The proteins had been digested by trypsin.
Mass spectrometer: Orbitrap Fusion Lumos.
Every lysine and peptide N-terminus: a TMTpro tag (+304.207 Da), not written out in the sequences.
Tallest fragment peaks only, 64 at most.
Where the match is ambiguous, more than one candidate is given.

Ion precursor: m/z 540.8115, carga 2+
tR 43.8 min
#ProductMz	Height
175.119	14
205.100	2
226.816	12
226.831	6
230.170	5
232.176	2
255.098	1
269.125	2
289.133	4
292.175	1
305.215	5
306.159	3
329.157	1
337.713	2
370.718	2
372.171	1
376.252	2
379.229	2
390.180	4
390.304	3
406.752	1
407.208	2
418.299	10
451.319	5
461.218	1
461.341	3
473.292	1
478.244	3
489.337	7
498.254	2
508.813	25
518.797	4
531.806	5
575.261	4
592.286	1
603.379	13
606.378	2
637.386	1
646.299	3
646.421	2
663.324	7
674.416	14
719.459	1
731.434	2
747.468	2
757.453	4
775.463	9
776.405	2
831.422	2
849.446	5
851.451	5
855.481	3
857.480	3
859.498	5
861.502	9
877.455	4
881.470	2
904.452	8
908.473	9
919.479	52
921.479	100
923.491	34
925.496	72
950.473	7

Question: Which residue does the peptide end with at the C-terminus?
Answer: Residue: arginine (R).

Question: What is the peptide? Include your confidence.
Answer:
#1 LANATMR (99%)

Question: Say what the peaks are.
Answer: y1 = 175.119, y2-NH3 = 289.133, cleaved tag = 305.215, y2 = 306.159, y3-NH3 = 390.180, a1 = 390.304, y3 = 407.208, b1 = 418.299, y4-NH3 = 461.218, a2 = 461.341, y4 = 478.244, b2 = 489.337, prec-H2O++ = 531.806, y5-NH3 = 575.261, y5 = 592.286, b3 = 603.379, y6-NH3 = 646.299, a4 = 646.421, y6 = 663.324, b4 = 674.416, a5 = 747.468, b5-H2O = 757.453, b5 = 775.463

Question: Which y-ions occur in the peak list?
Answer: y1, y2, y3, y4, y5 and y6.

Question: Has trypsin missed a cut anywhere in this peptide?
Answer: No missed cleavages.